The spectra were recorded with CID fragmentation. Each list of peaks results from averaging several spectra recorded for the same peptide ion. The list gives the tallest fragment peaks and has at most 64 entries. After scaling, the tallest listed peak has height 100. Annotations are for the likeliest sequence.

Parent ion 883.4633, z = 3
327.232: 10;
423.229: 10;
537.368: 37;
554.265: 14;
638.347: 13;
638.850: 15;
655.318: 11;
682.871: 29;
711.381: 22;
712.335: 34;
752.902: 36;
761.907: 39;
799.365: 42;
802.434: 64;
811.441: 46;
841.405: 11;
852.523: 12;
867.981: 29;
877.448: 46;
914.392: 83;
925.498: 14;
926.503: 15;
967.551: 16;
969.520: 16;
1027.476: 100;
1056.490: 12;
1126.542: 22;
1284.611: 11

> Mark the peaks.
y3+ = 423.229 | y4+ = 554.265 | y5+ = 655.318 | y6+ = 712.335 | y7+ = 799.365 | y8+ = 914.392 | y9+ = 1027.476 | y10+ = 1126.542 | y12+ = 1284.611 | y17++ = 841.405 | y21++ = 1056.490 | b3+ = 327.232 | b5+ = 537.368 | b8+ = 852.523 | b9+ = 967.551 | b14++ = 682.871 | b15++ = 711.381 | b16++ = 761.907 | b17++ = 811.441 | b18++ = 867.981 | b19++ = 925.498 | b13-H2O++ = 638.347 | b13-NH3++ = 638.850 | b16-H2O++ = 752.902 | b17-H2O++ = 802.434 | precursor-H2O+++ = 877.448

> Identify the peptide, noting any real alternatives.
KVVPIPAFDPATGAGTVLDSGTMFTR (prob. 99%)